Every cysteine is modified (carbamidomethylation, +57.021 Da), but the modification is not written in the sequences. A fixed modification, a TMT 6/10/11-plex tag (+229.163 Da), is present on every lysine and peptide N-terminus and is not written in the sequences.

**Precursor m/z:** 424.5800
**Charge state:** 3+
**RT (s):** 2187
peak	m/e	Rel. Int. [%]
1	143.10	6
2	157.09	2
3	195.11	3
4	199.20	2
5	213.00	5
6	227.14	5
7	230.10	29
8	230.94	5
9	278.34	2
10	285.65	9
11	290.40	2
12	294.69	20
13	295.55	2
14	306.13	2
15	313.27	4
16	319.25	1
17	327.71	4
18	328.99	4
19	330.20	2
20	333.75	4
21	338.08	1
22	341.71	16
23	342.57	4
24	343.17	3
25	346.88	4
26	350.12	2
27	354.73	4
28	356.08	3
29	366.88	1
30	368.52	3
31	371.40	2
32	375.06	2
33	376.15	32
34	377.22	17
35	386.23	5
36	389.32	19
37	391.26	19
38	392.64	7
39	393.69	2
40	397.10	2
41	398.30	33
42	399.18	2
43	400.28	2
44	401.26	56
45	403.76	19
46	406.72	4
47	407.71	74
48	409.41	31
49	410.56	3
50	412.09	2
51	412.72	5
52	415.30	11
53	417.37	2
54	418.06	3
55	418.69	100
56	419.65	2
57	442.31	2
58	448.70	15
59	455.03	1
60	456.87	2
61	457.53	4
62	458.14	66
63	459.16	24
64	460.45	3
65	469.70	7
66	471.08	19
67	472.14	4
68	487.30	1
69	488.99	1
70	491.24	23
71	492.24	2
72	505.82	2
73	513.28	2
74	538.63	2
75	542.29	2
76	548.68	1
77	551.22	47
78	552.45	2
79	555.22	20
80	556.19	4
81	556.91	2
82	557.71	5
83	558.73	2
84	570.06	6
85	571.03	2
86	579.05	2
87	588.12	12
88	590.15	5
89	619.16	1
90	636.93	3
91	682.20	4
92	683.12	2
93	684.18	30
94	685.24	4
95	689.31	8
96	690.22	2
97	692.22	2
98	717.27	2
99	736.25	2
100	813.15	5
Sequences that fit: {"LDPPEDK": "75%", "LDPEPDK": "10%"}
Two adjacent residues could be the other way round.
Observed mass: 1270.718 Da
Peaks accounted for, assuming the first:
| m/z | ion |
|---|---|
| 343.17 | b1 |
| 376.15 | y1 |
| 391.26 | b5++ |
| 407.71 | y5++ |
| 418.69 | prec-H2O+++ |
| 448.70 | b6++ |
| 458.14 | b2 |
| 459.16 | b2 isotope |
| 491.24 | y2 |
| 492.24 | y2 isotope |
| 555.22 | b3 |
| 556.19 | b3 isotope |

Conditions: Source species: Mus musculus. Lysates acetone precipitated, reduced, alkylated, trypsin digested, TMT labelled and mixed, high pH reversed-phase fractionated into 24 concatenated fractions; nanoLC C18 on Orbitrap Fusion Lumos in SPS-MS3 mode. Peptides were generated by digestion with trypsin. Fragmentation = CID. Fragments were measured at unit resolution, so match them within 0.5 m/z.